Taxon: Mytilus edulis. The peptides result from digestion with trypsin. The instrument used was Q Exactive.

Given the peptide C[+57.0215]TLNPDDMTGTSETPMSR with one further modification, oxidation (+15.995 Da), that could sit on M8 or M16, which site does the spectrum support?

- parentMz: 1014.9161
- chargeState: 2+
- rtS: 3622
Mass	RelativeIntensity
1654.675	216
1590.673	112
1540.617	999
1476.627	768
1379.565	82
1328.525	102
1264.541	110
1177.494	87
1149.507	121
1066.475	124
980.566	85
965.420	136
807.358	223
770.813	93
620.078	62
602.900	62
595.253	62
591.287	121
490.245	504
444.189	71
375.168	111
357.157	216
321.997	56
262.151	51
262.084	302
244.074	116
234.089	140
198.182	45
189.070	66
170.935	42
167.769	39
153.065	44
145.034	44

The evidence from y4 at 490.245, y7 at 807.358 and y9 at 965.420 fits M8 and not M16. Modified at M8: C[+57.0215]TLNPDDM[+15.9949]TGTSETPMSR.

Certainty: very high
Peak labels:
| m/z | ion |
|---|---|
| 1540.617 | y14 |
| 1476.627 | y14-CH4SO |
| 490.245 | y4 |
| 262.084 | b2 |
| 807.358 | y7 |
| 357.157 | b3-H2O |
| 1654.675 | y15 |
| 234.089 | a2 |
| 965.420 | y9 |
| 1066.475 | y10 |
| 1149.507 | y11-CH4SO |
| 591.287 | y5 |
| 244.074 | b2-H2O |
| 375.168 | b3 |
| 1264.541 | y12-CH4SO |
| 1328.525 | y12 |
| 770.813 | y14^2+ |
| 1379.565 | y13-CH4SO |
| 262.151 | y2 |